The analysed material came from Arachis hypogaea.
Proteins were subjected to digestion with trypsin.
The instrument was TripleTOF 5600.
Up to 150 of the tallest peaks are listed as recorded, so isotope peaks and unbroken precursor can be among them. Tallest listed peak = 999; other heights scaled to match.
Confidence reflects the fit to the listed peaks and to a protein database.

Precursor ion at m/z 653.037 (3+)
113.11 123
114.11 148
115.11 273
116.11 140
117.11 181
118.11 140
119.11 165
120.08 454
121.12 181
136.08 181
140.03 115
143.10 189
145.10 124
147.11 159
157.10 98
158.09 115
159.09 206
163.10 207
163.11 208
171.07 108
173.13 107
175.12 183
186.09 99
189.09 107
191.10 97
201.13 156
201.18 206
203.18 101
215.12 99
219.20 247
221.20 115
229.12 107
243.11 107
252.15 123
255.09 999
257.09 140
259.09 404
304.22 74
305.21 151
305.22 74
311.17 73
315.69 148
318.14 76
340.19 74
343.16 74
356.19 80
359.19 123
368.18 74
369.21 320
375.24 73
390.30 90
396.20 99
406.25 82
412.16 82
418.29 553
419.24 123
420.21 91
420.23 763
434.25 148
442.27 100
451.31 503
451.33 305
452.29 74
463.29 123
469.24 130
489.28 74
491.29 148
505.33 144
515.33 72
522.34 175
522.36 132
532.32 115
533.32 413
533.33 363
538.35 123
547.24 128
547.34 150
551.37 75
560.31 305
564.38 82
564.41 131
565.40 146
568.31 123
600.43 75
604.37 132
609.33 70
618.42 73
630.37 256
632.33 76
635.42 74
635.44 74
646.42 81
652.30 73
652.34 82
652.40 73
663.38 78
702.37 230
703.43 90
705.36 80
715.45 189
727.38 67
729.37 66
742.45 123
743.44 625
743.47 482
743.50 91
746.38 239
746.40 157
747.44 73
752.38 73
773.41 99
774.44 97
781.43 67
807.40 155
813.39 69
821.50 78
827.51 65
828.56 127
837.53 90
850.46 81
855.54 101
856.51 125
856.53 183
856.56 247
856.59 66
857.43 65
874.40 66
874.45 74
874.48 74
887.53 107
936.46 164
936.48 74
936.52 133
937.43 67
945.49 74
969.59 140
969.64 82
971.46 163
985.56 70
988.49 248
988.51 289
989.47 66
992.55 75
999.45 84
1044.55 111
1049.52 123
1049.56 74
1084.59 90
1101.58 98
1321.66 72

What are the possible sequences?
(itraq8)-DLPLLINQWANVTR
Chance of being right: 99%

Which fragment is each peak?
175.12 y1, 375.24 y3, 489.28 y4, 560.31 y5, 746.40 y6, 874.45 y7, 988.49 y8, 1101.58 y9, 420.23 b1, 533.32 b2, 630.37 b3, 743.47 b4, 856.53 b5, 969.64 b6, 158.09 y1-NH3, 729.37 y6-NH3, 857.43 y7-NH3, 971.46 y8-NH3, 505.33 a2, 356.19 int. INQ, 159.09 immonium W, 113.11 reporter ion, 114.11 reporter ion, 115.11 reporter ion, 116.11 reporter ion, 117.11 reporter ion, 118.11 reporter ion, 119.11 reporter ion, 121.12 reporter ion

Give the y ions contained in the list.
y1, y3, y4, y5, y6, y7, y8 and y9.

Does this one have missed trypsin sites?
None were missed.

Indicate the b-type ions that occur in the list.
b1, b2, b3, b4, b5 and b6.

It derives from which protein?
proline--tRNA ligase (Ahy_B07g086985, A0A444YAZ4), residues 192 to 205; number of other genes with the same peptide: 1.